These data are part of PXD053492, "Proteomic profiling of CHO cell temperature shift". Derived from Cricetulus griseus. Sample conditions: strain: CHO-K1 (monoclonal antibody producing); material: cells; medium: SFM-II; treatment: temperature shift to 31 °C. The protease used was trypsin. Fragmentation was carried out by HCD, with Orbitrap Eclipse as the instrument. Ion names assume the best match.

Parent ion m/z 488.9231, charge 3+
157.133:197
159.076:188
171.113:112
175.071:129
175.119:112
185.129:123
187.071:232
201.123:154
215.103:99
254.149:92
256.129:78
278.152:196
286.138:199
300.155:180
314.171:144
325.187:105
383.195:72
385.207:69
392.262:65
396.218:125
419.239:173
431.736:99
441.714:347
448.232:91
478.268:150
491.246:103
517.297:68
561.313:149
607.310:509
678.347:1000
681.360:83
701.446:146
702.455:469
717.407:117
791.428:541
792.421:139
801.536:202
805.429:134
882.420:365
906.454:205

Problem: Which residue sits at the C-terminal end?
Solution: The residue is arginine (R).

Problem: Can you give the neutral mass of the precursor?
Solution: Evaluating 3 × (m/z − 1.00728) gives 1463.747 Da.

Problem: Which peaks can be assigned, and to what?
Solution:
882.420 y8
441.714 y8(2+)
286.138 b3
419.239 y3
171.113 b2
175.119 y1
491.246 y9(2+)
385.207 b4

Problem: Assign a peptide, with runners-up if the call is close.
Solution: VADVVVPGHGDPFR [0.99]

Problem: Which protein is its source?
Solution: Metallo-beta-lactamase domain-containing protein 1 (Mblac1, A0A3L7HNA9), residues 230 to 243.

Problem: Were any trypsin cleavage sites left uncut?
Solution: Zero missed sites.

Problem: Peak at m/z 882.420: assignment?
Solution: What appears at m/z 882.420 is y8, namely the last 8 residues (PGHGDPFR), charge 1+.

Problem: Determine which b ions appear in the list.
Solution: b2, b3 and b4.